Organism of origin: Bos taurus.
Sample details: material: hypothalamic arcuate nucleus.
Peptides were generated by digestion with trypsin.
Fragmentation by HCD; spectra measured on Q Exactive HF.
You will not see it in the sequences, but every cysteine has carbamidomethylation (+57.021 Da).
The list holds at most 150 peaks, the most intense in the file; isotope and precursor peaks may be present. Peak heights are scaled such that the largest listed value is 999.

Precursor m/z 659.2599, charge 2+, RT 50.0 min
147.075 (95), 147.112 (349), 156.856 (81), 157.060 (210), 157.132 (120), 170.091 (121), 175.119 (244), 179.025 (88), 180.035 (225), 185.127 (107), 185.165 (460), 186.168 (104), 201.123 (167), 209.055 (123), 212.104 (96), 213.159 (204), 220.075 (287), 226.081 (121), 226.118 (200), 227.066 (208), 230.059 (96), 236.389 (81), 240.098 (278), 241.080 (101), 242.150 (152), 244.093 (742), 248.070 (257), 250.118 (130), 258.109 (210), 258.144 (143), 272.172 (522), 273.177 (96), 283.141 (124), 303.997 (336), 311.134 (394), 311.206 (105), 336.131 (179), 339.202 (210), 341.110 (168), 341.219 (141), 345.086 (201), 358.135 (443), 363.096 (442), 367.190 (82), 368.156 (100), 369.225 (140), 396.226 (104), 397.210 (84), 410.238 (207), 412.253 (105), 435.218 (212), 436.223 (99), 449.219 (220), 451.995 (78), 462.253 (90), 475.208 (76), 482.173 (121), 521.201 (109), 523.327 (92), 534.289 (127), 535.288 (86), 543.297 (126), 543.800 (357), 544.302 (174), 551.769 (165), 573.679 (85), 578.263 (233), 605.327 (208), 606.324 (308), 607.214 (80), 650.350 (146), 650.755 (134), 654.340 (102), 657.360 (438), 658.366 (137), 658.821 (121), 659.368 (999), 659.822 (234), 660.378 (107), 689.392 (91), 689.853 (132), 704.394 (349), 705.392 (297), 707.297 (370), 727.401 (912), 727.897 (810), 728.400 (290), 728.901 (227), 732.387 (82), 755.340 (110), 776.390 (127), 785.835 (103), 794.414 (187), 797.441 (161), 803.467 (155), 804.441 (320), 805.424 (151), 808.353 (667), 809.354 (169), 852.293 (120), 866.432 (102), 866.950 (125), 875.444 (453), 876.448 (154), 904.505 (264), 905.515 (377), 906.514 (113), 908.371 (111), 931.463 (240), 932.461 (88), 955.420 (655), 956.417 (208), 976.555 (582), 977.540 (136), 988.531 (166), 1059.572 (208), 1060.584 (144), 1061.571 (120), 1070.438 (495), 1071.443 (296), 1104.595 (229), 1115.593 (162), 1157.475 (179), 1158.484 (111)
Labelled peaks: nothing assigned
Peptide matches: unknown